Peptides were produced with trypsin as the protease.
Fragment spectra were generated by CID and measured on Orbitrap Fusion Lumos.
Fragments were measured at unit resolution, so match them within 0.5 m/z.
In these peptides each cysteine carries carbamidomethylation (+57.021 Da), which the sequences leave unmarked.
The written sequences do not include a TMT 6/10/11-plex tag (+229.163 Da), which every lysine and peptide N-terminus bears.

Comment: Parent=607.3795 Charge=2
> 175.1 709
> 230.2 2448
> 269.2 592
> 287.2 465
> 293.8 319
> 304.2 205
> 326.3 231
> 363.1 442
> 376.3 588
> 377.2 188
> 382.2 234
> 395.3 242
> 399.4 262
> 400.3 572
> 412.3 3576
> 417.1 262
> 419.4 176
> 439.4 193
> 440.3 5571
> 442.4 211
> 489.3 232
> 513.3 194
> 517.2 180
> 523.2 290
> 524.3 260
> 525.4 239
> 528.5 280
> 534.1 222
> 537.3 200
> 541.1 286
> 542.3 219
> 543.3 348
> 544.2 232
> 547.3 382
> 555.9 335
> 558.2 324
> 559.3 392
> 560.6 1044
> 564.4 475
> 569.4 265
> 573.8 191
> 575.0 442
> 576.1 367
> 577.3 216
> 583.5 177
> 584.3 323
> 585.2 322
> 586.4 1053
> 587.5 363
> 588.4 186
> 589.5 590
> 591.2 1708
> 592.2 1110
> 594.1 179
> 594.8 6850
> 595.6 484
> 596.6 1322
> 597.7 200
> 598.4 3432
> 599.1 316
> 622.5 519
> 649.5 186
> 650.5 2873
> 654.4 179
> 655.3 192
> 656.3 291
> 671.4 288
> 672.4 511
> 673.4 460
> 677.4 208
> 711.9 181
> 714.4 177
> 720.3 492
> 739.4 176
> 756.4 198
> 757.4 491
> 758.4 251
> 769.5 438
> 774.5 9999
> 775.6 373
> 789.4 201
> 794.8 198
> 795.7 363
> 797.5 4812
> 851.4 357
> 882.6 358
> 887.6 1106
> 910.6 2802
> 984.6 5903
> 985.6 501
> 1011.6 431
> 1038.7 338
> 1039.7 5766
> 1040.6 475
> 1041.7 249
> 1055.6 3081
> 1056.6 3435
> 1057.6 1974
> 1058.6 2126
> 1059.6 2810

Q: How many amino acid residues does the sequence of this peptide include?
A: Peptide length = 8 residues.

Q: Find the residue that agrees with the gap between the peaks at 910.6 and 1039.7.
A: The observed gap, 129.1, agrees with the residue mass of glutamate (E), 129.0.

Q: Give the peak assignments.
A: 175.1 y1 | 287.2 y2-NH3 | 304.2 y2 | 400.3 y3-NH3 | 412.3 a2 | 440.3 b2 | 547.3 y4-NH3 | 564.4 y4 | 598.4 prec-H2O++ | 622.5 a4 | 650.5 b4 | 677.4 y5 | 757.4 y6-NH3 | 758.4 y6-NH3 isotope | 774.5 y6 | 775.6 y6 isotope | 797.5 b5 | 882.6 a6 | 887.6 y7 | 910.6 b6 | 1011.6 a7 | 1039.7 b7 | 1040.6 b7 isotope

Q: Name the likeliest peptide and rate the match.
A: PIPIFIER
Conf.: 99%
Also possible: n/a